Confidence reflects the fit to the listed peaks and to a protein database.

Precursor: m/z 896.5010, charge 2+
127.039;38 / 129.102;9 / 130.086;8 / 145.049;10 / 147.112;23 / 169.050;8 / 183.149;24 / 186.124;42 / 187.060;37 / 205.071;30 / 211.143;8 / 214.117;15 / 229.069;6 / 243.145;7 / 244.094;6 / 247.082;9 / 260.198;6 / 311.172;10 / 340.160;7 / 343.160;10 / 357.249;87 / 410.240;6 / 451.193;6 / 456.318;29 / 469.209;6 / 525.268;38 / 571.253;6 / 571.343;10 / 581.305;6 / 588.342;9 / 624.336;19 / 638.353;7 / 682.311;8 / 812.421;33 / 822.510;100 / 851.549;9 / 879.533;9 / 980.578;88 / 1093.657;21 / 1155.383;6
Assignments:
ion	m/z
y1+	147.112
y2+	260.198
y3+	357.249
y4+	456.318
y5+	571.343
y9+	980.578
y10+	1093.657
b2+	214.117
b3+	343.160
b5+	571.253
b7+	812.421
y1-H2O+	129.102
y1-NH3+	130.086
b6-NH3+	682.311
a2+	186.124
internal-IP-CO	183.149
internal-IP	211.143
internal-NK	243.145
internal-EN	244.094
internal-PVN	311.172
internal-PVNV	410.240
internal-PVNVD	525.268
internal-PVNVDV	624.336
Proposed peptides: {"NVENNKIPVNVDVPIK": 0.99}
Modified residues: none
Chemical formula: C79H134N22O25
Calculated monoisotopic mass: 1790.9890 Da
Explained intensity: 63%
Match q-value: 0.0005
Measured neutral mass: 1790.987 Da
Order not fixed by the main ion series: N1-V2, P8-V11

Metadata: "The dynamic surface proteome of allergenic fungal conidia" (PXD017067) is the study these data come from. Sample conditions: material: resting conidia. The sample was digested using trypsin. Measurements were performed with Q Exactive as the instrument.